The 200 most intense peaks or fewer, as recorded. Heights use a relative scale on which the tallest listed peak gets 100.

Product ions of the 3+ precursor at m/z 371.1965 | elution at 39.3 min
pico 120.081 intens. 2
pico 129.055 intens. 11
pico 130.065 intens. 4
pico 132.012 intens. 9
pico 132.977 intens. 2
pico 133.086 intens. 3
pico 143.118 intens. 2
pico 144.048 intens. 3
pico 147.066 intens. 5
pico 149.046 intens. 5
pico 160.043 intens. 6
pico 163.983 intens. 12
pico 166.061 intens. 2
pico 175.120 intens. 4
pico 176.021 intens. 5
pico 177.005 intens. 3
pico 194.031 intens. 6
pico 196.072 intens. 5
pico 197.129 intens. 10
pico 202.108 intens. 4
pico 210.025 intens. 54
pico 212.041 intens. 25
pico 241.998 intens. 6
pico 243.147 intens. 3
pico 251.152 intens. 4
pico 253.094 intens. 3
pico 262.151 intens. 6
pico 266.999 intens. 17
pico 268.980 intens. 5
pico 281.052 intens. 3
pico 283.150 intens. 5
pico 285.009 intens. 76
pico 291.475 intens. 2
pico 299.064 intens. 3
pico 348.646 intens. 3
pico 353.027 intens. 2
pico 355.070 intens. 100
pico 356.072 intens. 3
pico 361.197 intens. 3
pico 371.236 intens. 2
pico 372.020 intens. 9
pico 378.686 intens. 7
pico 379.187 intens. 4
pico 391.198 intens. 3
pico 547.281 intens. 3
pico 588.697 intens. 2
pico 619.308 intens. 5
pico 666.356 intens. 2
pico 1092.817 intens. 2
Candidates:
* EILHDLESR (0.70)
Interpreted peaks:
y1	175.120
y2	262.151
b6++	361.197
y6++	378.686
y6++ M+1	379.187
y3	391.198
y5	619.308

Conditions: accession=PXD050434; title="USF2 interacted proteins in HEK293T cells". Derived from Homo sapiens. Peptides were generated by digestion with trypsin. Data were collected with HCD fragmentation on Orbitrap Exploris 240.